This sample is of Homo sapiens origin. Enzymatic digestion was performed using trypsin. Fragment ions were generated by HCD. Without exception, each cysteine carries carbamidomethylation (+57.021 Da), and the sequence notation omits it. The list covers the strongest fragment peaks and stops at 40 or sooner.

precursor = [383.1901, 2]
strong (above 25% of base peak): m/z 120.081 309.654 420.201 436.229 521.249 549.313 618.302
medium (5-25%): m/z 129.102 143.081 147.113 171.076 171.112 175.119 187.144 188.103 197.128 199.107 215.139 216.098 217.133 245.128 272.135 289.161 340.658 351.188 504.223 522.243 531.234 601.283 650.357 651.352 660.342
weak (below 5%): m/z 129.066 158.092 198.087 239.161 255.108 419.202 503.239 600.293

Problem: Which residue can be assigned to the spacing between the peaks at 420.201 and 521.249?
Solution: The interval measures 101.048 and matches threonine (T), residue mass 101.048.

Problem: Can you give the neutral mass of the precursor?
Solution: A neutral mass of 764.366 Da follows from (m/z − 1.00728) × 2.

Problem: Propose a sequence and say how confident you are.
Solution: {"FPTMNR": "secure, 99%"}

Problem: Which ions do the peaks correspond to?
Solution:
y1 175.119
y2 289.161
y3 420.201
y4 521.249
y5 618.302
y5 2+ 309.654
b2 245.128
y1-NH3 158.092
y2-NH3 272.135
y4-H2O 503.239
y4-NH3 504.223
y5-H2O 600.293
a2 217.133
int. PT-CO 171.112
int. PT 199.107
imm F 120.081

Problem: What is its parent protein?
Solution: Protein kinase C delta type (PRKCD, Q05655), residues 139 to 144.

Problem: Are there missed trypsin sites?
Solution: No missed cleavages.